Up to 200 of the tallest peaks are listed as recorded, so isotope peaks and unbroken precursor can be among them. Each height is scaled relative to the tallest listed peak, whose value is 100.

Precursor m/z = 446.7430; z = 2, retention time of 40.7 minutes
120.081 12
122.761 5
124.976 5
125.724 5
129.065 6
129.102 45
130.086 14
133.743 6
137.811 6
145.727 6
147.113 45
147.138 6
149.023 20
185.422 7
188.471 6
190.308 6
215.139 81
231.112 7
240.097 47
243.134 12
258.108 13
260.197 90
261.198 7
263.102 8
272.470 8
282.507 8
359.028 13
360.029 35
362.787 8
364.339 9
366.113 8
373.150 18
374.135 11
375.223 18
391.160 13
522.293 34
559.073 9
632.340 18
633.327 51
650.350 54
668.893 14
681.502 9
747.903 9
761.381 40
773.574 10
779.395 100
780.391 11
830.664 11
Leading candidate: IEQFDLK - very strong
Modifications: none; Calculated monoisotopic mass: 891.4702 Da; Error: +1.4 ppm; Intensity explained: 71%; Bond coverage: 6 of 6; Source protein: ATP synthase subunit alpha (atpA, A0A2K8UG47); Residues: 16-22; Neutral mass: 891.471 Da; Order not shown by the fragments: none
Peaks accounted for: 779.395 [y6]; 260.197 [y2]; 215.139 [a2]; 650.350 [y5]; 633.327 [y5-NH3]; 240.097 [internal EQ-H2O]; 129.102 [y1-H2O]; 147.113 [y1]; 761.381 [y6-H2O]; 522.293 [y4]; 375.223 [y3]; 632.340 [y5-H2O]; 130.086 [y1-NH3]; 391.160 [internal QFD]; 258.108 [internal EQ]; 243.134 [b2]; 120.081 [immonium F]; 263.102 [internal FD]; 261.198 [y2 M+1]

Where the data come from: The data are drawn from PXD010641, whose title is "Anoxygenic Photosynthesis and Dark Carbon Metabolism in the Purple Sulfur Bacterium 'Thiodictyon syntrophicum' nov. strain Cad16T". organism=Candidatus Thiodictyon syntrophicum str. Cad16. Experimental condition: strain: Cad16T; genome: GCA_002813775.1; material: cells from in situ dialysis bag culture; medium: autotrophic Pfennig's medium II; setting: Lake Cadagno chemocline, in situ. Digestion protease: trypsin. Instrument = Q Exactive; fragmentation = HCD.